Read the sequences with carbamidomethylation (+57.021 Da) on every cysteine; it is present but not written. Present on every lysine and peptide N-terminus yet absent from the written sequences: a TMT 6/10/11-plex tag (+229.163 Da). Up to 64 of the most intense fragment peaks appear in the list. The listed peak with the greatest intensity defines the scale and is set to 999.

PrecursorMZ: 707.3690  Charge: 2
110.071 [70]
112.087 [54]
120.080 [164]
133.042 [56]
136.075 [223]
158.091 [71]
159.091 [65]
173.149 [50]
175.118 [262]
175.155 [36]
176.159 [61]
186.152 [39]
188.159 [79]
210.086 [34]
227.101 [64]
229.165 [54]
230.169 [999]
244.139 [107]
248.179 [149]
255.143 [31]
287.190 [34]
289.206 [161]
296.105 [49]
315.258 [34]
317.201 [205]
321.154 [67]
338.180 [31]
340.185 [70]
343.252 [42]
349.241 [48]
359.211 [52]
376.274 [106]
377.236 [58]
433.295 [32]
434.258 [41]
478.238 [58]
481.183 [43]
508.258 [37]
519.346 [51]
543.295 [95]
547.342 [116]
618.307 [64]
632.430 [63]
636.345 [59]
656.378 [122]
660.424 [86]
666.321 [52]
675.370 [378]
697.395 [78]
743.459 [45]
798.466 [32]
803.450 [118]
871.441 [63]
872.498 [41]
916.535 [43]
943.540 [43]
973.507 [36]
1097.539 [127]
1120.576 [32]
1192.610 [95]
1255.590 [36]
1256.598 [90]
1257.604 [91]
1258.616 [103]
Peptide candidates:
  SPELFLCYR (confident, 99%)
Elemental formula: C62[13C]4H101N14[15N]O17S | Calculated mass: 1412.7325 Da | Mass error: -6.4 ppm | Cleavages seen: 7 of 8 | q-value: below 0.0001 | Protein: DENN domain-containing protein 4C (Dennd4c, A6H8H2) | Organism: Mus musculus | Residues the ladder does not order: P2-E3
Fragment ions:
m/z 175.12: y1
m/z 338.18: y2
m/z 871.44: y6
m/z 1097.54: y8
m/z 317.20: b1
m/z 543.30: b3
m/z 656.38: b4
m/z 803.45: b5
m/z 916.54: b6
m/z 158.09: y1-NH3
m/z 321.15: y2-NH3
m/z 481.18: y3-NH3
m/z 289.21: a1
m/z 340.19: int PEL
m/z 112.09: imm R-NH3
m/z 120.08: imm F
m/z 133.04: imm C(cam)
m/z 136.08: imm Y
m/z 230.17: whole tag

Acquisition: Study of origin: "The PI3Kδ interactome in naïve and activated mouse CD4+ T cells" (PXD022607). The sample was sourced from Mus musculus. Recorded for this sample: material: CD4+ T cell blasts; extract: streptavidin affinity purification; mixed: p110δ-AviTag vs control pull-down, unstimulated vs TCR-stimulated. The proteins had been digested by trypsin. Instrument used: Q Exactive Plus. Fragmentation used: HCD.